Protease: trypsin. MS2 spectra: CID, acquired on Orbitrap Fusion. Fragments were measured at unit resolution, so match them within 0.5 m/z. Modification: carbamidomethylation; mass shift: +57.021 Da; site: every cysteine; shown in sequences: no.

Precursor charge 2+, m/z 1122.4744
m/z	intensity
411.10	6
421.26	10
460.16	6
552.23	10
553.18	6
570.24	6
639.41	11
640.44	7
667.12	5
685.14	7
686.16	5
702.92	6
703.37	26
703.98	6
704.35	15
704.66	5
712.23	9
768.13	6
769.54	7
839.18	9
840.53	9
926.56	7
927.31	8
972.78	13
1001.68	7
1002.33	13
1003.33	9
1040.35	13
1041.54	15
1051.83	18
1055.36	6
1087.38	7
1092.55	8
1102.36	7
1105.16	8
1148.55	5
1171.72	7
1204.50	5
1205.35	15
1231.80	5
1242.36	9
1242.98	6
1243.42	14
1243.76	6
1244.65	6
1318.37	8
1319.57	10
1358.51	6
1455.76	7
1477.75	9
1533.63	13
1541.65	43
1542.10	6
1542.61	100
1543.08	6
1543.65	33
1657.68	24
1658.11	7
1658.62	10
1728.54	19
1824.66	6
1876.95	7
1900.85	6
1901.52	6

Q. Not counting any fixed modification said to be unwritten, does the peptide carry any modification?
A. Modifications to report: none.

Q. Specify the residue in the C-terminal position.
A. R, that is, arginine.

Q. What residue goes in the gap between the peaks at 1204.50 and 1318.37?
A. With a residue mass of 114.04, asparagine (N) matches the gap of 113.87.

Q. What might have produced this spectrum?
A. AATTGDADPSDAMNSAESMFVR, almost certain, 99%

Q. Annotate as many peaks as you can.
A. 421.26 is y3, 552.23 is y4, 570.24 is b7-H2O, 639.41 is y5, 685.14 is b8-H2O, 703.37 is b8, 768.13 is y6, 839.18 is y7, 926.56 is y8, 1002.33 is b11, 1003.33 is b11 isotope, 1040.35 is y9, 1051.83 is y20 2+, 1055.36 is b12-H2O, 1171.72 is y10, 1204.50 is b13, 1242.36 is y11, 1318.37 is b14, 1541.65 is y14, 1824.66 is y17-H2O

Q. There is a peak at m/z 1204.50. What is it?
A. m/z 1204.50: b13, the first 13 residues (AATTGDADPSDAM), charge 1+.

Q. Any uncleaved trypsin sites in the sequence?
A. None present.

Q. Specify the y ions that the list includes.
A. y3, y4, y5, y6, y7, y8, y9, y10, y11, y14 and y20.

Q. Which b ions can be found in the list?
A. b8, b11, b13 and b14.